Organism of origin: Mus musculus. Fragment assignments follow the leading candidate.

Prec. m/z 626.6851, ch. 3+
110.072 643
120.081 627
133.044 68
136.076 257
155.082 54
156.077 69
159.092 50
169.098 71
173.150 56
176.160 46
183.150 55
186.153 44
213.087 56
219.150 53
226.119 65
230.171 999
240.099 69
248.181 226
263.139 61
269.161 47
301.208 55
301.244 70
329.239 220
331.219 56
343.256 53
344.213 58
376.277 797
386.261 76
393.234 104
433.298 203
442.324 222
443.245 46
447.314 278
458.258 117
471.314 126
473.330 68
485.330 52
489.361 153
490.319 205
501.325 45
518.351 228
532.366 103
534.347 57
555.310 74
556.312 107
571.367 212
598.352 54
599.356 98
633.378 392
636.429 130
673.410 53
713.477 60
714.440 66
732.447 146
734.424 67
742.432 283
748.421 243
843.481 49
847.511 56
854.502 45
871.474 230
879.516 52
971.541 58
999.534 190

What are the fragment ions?
120.081  immonium F
230.171  cleaved tag
301.244  a1
329.239  b1
376.277  y1
442.324  b2
447.314  y2
501.325  y3-NH3
518.351  y3
571.367  b3
633.378  y4
714.440  a5
732.447  y5
742.432  b5
843.481  a6
871.474  b6
879.516  y6
971.541  a7
999.534  b7

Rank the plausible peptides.
[TMT6plex]-VLEGNEQFVN[Deamidated]AAK[TMT6plex], 0.99

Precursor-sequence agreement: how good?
+1.8 ppm, based on a calculated m/z of 626.6840.

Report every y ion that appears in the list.
y1, y2, y3, y4, y5 and y6.